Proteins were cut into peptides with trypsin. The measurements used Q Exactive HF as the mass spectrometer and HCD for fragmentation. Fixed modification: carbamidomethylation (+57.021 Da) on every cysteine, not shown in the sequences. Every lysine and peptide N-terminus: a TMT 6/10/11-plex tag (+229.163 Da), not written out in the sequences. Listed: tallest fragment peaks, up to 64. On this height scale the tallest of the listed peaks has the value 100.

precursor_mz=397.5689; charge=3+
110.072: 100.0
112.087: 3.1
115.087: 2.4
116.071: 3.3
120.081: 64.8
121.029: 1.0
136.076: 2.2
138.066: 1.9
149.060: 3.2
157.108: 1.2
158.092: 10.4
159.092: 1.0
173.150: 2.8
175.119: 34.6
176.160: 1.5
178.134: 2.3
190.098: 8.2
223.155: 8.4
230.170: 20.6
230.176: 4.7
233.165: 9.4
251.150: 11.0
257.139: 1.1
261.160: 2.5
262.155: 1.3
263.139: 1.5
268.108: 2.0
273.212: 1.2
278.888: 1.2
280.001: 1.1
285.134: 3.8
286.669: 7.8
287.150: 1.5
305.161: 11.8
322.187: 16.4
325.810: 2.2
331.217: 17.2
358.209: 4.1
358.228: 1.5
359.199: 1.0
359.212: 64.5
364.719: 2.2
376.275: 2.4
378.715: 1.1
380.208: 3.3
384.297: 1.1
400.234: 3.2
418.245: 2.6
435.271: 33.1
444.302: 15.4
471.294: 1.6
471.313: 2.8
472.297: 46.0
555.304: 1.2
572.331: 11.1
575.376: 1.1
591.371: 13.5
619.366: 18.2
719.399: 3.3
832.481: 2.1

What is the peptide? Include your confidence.
ELFHLFR, 99%

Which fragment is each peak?
110.072 = immonium H | 112.087 = immonium R-NH3 | 120.081 = immonium F | 157.108 = y1-H2O | 158.092 = y1-NH3 | 175.119 = y1 | 223.155 = int. HL-CO | 230.170 = intact tag | 233.165 = int. LF-CO | 251.150 = int. HL | 257.139 = int. FH-CO | 261.160 = int. LF | 285.134 = int. FH | 286.669 = y4^2 | 305.161 = y2-NH3 | 322.187 = y2 | 331.217 = a1 | 359.212 = b1 | 378.715 = b4^2 | 418.245 = y3-NH3 | 435.271 = y3 | 444.302 = a2 | 472.297 = b2 | 555.304 = y4-NH3 | 572.331 = y4 | 591.371 = a3 | 619.366 = b3 | 719.399 = y5 | 832.481 = y6

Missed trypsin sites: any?
Missed cleavages: none.